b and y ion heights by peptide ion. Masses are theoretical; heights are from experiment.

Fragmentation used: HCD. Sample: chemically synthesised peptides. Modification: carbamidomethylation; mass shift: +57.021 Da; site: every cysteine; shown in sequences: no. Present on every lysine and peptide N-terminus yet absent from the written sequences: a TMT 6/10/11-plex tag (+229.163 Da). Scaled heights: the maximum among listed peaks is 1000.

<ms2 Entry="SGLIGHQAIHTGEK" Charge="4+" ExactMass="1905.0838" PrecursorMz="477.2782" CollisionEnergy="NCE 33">
<x>332.197 374.224 376.276 397.740 400.727 415.242 417.233 436.240 448.924 457.269 461.769 467.932 487.308 492.787 497.288 505.318 510.946 553.830 556.817 562.340 600.392 622.359 625.346 653.857 657.413 663.387 794.472 800.446 1106.652</x>
<relInt>110 200 620 180 190 140 180 120 90 30 560 90 1000 100 940 400 70 440 150 910 190 90 110 210 560 470 70 90 20</relInt>
<annotation>"y(4)^2" "b(2)" "y(1)" "b(6)^2" "y(5)^2" "b(10)^3" "y(9)^3" "y(10)^3" "b(11)^3" "y(6)^2" "b(7)^2" "b(12)^3" "b(3)" "y(7)^2" "b(8)^2" "y(2)" "b(13)^3" "b(9)^2" "y(8)^2" "y(3)" "b(4)" "b(10)^2" "y(9)^2" "y(10)^2" "b(5)" "y(4)" "b(6)" "y(5)" "b(9)"</annotation>
</ms2>

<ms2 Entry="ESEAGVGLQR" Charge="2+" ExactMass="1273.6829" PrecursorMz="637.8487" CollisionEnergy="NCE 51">
<x>175.119 303.178 359.213 416.262 446.245 473.283 572.352 575.287 629.373 646.325 700.410 703.346 802.414 829.453 859.436 916.485</x>
<relInt>1000 130 500 30 280 80 30 720 60 410 120 920 120 20 140 60</relInt>
<annotation>"y(1)" "y(2)" "b(1)" "y(3)" "b(2)" "y(4)" "y(5)" "b(3)" "y(6)" "b(4)" "y(7)" "b(5)" "b(6)" "y(8)" "b(7)" "y(9)"</annotation>
</ms2>

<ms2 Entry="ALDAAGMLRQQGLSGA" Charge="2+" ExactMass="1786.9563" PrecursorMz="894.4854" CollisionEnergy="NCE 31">
<x>234.108 301.207 414.291 529.318 564.823 600.355 628.853 671.393 692.882 721.393 728.414 777.935 821.451 849.962 859.455 972.539 1117.578 1188.615 1259.652 1374.679 1487.763</x>
<relInt>98 529 274 1000 137 235 118 431 216 98 196 235 373 843 549 157 216 118 726 216 255</relInt>
<annotation>"y(3)" "b(1)" "b(2)" "b(3)" "b(9)^2" "b(4)" "b(10)^2" "b(5)" "b(11)^2" "b(12)^2" "b(6)" "b(13)^2" "b(14)^2" "b(15)^2" "b(7)" "b(8)" "y(11)" "y(12)" "y(13)" "y(14)" "y(15)"</annotation>
</ms2>

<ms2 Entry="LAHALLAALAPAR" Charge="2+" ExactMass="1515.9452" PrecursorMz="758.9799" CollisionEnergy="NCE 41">
<x>175.119 343.209 343.254 414.246 414.291 424.781 460.300 495.819 527.330 551.350 552.361 598.367 622.387 669.404 735.471 782.488 848.556 895.572 919.593 966.609 990.630 1103.668 1174.705</x>
<relInt>490 210 1000 80 600 370 330 100 90 440 130 150 380 160 280 160 110 230 100 280 130 210 220</relInt>
<annotation>"y(1)" "y(3)" "b(1)" "y(4)" "b(2)" "b(6)^2" "b(7)^2" "b(8)^2" "y(5)" "b(3)" "b(9)^2" "y(6)" "b(4)" "y(7)" "b(5)" "y(8)" "b(6)" "y(9)" "b(7)" "y(10)" "b(8)" "y(11)" "y(12)"</annotation>
</ms2>

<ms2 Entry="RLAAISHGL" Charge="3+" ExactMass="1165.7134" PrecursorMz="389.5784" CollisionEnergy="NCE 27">
<x>132.102 189.123 193.639 321.218 326.182 377.760 386.271 413.214 421.276 489.806 518.317 526.298 597.336 641.430 754.514 841.546</x>
<relInt>100 230 30 40 40 150 40 40 1000 210 120 20 20 20 20 100</relInt>
<annotation>"y(1)" "y(2)" "b(1)^2" "b(4)^2" "y(3)" "b(5)^2" "b(1)" "y(4)" "b(6)^2" "b(7)^2" "b(8)^2" "y(5)" "y(6)" "b(4)" "b(5)" "b(6)"</annotation>
</ms2>

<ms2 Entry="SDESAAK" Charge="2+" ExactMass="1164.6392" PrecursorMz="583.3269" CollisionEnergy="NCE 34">
<x>376.276 432.229 447.313 518.350 561.272 605.382 648.304 719.341 734.425 790.378</x>
<relInt>180 1000 190 190 250 530 200 250 600 310</relInt>
<annotation>"y(1)" "b(2)" "y(2)" "y(3)" "b(3)" "y(4)" "b(4)" "b(5)" "y(5)" "b(6)"</annotation>
</ms2>

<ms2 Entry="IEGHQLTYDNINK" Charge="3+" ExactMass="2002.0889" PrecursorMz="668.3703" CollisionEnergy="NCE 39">
<x>333.692 343.254 376.276 397.722 454.264 472.297 490.319 504.787 529.318 603.403 643.833 666.377 700.854 717.446 794.436 832.473 907.520 995.536 1096.584 1209.668</x>
<relInt>230 60 190 1000 150 140 560 70 320 130 90 550 20 170 130 150 40 110 90 30</relInt>
<annotation>"b(4)^2" "b(1)" "y(1)" "b(5)^2" "b(6)^2" "b(2)" "y(2)" "b(7)^2" "b(3)" "y(3)" "b(9)^2" "b(4)" "b(10)^2" "y(4)" "b(5)" "y(5)" "b(6)" "y(6)" "y(7)" "y(8)"</annotation>
</ms2>

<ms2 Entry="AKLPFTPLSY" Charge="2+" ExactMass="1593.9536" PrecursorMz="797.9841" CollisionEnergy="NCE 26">
<x>182.081 269.113 301.207 479.250 508.339 558.863 580.298 607.389 658.465 663.931 707.447 771.549 824.419 937.503 1015.670 1116.718 1294.761 1326.855</x>
<relInt>20 60 20 400 130 730 80 30 80 1000 890 280 130 40 130 550 30 20</relInt>
<annotation>"y(1)" "y(2)" "b(1)" "y(4)" "b(5)^2" "b(6)^2" "y(5)" "b(7)^2" "b(2)" "b(8)^2" "b(9)^2" "b(3)" "y(7)" "y(8)" "b(5)" "b(6)" "y(9)" "b(8)"</annotation>
</ms2>

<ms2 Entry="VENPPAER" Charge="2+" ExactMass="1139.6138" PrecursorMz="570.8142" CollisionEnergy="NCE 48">
<x>175.119 304.162 329.239 458.281 472.251 569.304 572.324 669.377 683.347 812.390</x>
<relInt>720 60 330 590 120 400 1000 80 190 100</relInt>
<annotation>"y(1)" "y(2)" "b(1)" "b(2)" "y(4)" "y(5)" "b(3)" "b(4)" "y(6)" "y(7)"</annotation>
</ms2>

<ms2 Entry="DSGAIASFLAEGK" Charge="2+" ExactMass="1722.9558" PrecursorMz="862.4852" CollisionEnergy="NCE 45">
<x>345.197 376.276 432.229 433.297 489.251 560.288 562.340 633.377 673.372 744.409 746.461 831.441 893.529 978.509 980.561 1051.599 1091.593 1162.631</x>
<relInt>410 130 190 300 530 1000 110 130 450 300 60 220 30 70 20 20 30 10</relInt>
<annotation>"b(1)" "y(1)" "b(2)" "y(2)" "b(3)" "b(4)" "y(3)" "y(4)" "b(5)" "b(6)" "y(5)" "b(7)" "y(6)" "b(8)" "y(7)" "y(8)" "b(9)" "b(10)"</annotation>
</ms2>

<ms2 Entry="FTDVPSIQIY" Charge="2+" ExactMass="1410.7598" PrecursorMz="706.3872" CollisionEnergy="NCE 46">
<x>182.081 377.239 478.286 593.313 692.382 789.434 876.466</x>
<relInt>30 60 40 1000 320 40 100</relInt>
<annotation>"y(1)" "b(1)" "b(2)" "b(3)" "b(4)" "b(5)" "b(6)"</annotation>
</ms2>

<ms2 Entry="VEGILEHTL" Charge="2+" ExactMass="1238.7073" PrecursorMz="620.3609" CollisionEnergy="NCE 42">
<x>132.102 233.150 329.239 370.208 458.281 504.290 515.303 554.814 628.387 741.471 870.513</x>
<relInt>30 90 230 80 240 100 650 60 1000 590 510</relInt>
<annotation>"y(1)" "y(2)" "b(1)" "y(3)" "b(2)" "b(7)^2" "b(3)" "b(8)^2" "b(4)" "b(5)" "b(6)"</annotation>
</ms2>

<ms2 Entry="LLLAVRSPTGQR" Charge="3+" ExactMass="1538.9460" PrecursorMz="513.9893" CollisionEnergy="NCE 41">
<x>175.119 279.653 343.254 360.199 401.220 448.318 456.338 461.247 486.273 491.834 542.815 558.299 569.422 590.884 599.357 619.395 640.460 645.331 683.424 739.528</x>
<relInt>1000 110 710 140 80 290 960 210 60 120 70 550 810 70 240 120 780 580 160 170</relInt>
<annotation>"y(1)" "y(5)^2" "b(1)" "y(3)" "y(7)^2" "b(6)^2" "b(2)" "y(4)" "y(9)^2" "b(7)^2" "y(10)^2" "y(5)" "b(3)" "b(9)^2" "y(11)^2" "b(10)^2" "b(4)" "y(6)" "b(11)^2" "b(5)"</annotation>
</ms2>

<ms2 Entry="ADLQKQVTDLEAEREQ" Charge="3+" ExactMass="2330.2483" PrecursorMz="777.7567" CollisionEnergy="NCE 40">
<x>147.076 276.119 301.207 416.234 432.220 507.821 529.318 561.263 571.850 621.385 632.300 657.377 671.908 729.422 761.342 785.964 837.947 850.485 874.427 886.004 901.976 950.525 958.518 989.453 1016.031 1090.501 1189.570 1317.628</x>
<relInt>110 30 230 1000 270 270 200 40 340 100 230 200 60 500 60 70 20 120 430 30 10 30 60 60 30 110 90 40</relInt>
<annotation>"y(1)" "y(2)" "b(1)" "b(2)" "y(3)" "b(5)^2" "b(3)" "y(4)" "b(6)^2" "b(7)^2" "y(5)" "b(4)" "b(8)^2" "b(9)^2" "y(6)" "b(10)^2" "y(12)^2" "b(11)^2" "y(7)" "b(12)^2" "y(13)^2" "b(13)^2" "y(14)^2" "y(8)" "y(15)^2" "y(9)" "y(10)" "y(11)"</annotation>
</ms2>